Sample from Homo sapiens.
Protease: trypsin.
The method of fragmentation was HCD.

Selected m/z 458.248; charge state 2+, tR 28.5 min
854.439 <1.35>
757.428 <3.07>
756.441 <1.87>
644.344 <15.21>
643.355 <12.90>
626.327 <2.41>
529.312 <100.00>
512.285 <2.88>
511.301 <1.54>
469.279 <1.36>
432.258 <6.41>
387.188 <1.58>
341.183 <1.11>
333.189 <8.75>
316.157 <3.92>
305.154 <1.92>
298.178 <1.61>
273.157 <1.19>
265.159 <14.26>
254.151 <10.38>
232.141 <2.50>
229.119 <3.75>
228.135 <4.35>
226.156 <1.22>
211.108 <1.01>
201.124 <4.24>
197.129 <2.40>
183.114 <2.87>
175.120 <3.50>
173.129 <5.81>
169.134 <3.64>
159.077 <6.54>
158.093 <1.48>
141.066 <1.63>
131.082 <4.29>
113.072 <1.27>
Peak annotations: y1 +R at 175.120; y2 +G at 232.141; y3 +T at 333.189; y4 +V at 432.258; y5 +P at 529.312; y5++ at 265.159; y6 +N(+0.98) at 644.344; y7 +I at 757.428; b2 +AS at 159.077; b4 +IN(+0.98) at 387.188; y1-NH3 at 158.093; y5-H2O at 511.301; y5-NH3 at 512.285; y6-H2O at 626.327; b2-H2O at 141.066; b3-H2O at 254.151; a2 at 131.082; int. PV-CO at 169.134; int. SI-CO at 173.129; int. SI-H2O at 183.114; int. PV at 197.129; int. SI at 201.124; int. IN(+0.98) at 229.119; int. PVT at 298.178
Proposed peptide: ASIN(+0.98)PVTGR (very strong, 99%)
Mods: deamidation on N4 | Calculated monoisotopic mass: 914.4821 Da | Intensity explained: 86% | Bonds covered: 7 of 8 | Protein's organism: Homo sapiens | Measured neutral mass: 914.481 Da